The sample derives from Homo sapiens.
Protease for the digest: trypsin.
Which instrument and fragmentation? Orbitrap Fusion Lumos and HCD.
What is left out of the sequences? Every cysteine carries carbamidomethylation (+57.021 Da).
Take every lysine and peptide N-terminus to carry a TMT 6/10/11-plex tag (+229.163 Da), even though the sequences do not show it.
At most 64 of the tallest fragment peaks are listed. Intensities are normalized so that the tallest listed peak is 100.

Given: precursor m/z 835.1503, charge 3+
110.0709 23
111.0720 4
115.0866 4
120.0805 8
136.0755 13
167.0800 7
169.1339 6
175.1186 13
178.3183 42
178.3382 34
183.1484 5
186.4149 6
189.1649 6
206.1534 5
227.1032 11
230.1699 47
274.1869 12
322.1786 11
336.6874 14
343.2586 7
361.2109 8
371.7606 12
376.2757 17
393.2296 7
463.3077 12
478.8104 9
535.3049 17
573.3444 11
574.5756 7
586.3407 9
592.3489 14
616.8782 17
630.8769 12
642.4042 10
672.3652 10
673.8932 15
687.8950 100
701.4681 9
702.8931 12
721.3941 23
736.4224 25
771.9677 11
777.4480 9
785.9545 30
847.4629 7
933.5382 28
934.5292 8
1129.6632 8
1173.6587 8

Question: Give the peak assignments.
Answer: 687.8950 (b8++), 230.1699 (intact tag), 785.9545 (b10++), 933.5382 (y6), 736.4224 (b9++), 721.3941 (y4), 376.2757 (y1), 592.3489 (y3), 463.3077 (y2), 630.8769 (b7++), 777.4480 (b10-NH3++), 1129.6632 (y8), 343.2586 (b1)

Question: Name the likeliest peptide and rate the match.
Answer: IKELASCNPVVLEESK (confidence 99%)

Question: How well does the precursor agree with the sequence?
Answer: The theoretical m/z is 835.1518, which gives an error of -1.8 ppm.

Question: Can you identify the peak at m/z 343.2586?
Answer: m/z 343.2586 represents b1, namely the first residue (I), charge 1+.

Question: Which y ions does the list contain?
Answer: y1, y2, y3, y4, y6 and y8.